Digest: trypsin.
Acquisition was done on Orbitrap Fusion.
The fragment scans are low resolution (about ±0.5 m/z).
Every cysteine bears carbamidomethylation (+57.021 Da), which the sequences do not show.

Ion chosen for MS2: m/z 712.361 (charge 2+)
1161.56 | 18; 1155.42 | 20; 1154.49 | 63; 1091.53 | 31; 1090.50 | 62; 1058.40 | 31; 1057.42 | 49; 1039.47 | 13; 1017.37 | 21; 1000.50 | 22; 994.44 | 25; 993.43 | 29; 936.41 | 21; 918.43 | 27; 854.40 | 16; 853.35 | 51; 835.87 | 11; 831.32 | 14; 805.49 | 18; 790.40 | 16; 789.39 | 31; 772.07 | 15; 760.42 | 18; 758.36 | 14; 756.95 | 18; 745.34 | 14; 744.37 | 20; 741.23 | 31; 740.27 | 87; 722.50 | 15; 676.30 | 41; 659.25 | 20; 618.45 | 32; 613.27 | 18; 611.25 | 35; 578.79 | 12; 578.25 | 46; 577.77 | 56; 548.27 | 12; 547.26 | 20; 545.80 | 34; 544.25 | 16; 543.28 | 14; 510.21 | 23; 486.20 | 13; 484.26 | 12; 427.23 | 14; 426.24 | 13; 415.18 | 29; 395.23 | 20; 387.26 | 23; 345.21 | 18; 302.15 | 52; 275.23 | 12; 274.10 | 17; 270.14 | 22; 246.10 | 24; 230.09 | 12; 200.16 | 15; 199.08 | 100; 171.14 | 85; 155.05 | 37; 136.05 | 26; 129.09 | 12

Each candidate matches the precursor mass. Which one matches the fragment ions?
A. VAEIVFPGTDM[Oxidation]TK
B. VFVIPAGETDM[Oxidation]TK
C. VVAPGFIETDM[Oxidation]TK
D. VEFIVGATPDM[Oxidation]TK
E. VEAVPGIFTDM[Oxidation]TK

Pick C, VVAPGFIETDM[Oxidation]TK. Count the b and y ions that match: 5 for A, 4 for B, 13 for C, 2 for D and 4 for E.

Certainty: 99%
Ions assigned: 395.23: y_3; 510.21: y_4; 611.25: y_5; 740.27: y_6; 853.35: y_7; 427.23: y_7++; 1000.50: y_8; 1057.42: y_9; 1154.49: y_10; 577.77: y_10++; 613.27: y_11++; 199.08: b_2; 270.14: b_3; 129.09: y_1-H2O; 230.09: y_2-H2O; 1039.47: y_9-H2O; 171.14: a_2; 543.28: a_6; 741.23: y_6 isotope; 854.40: y_7 isotope; 1058.40: y_9 isotope; 1155.42: y_10 isotope